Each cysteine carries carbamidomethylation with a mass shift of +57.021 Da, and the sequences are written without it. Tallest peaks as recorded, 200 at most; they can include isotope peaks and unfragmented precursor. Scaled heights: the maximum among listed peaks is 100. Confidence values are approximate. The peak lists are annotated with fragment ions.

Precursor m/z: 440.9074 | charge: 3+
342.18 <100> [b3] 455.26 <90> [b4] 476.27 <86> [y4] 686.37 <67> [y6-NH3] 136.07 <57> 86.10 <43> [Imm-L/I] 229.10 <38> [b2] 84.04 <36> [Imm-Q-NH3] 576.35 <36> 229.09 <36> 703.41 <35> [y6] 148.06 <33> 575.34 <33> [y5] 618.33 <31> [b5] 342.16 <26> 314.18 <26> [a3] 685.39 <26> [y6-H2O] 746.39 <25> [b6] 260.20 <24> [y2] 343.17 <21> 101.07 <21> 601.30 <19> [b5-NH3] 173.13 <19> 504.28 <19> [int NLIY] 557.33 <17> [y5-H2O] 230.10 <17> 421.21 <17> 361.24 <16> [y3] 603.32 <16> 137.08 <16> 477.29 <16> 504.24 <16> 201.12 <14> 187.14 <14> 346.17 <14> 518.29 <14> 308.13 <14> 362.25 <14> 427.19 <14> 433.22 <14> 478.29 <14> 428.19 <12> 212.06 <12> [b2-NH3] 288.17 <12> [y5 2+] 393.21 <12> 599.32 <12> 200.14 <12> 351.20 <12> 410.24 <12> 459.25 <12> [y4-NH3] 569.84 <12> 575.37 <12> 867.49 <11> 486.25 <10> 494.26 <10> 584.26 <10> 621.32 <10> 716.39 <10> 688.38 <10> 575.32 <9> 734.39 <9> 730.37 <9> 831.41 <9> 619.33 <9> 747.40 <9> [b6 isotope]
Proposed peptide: NNLIYQVDTLK (confidence 0.90)
PTMs: none
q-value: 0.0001
Source protein: Leucine-rich repeat flightless-interacting protein 2 (LRRFIP2, Q9Y608)
Taxon: Homo sapiens
Precursor neutral mass: 1319.700 Da
Residues whose order the peaks leave open: L10-K11

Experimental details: Organism: Homo sapiens. Digestion of the proteins employed trypsin. Acquisition instrument: TripleTOF 5600.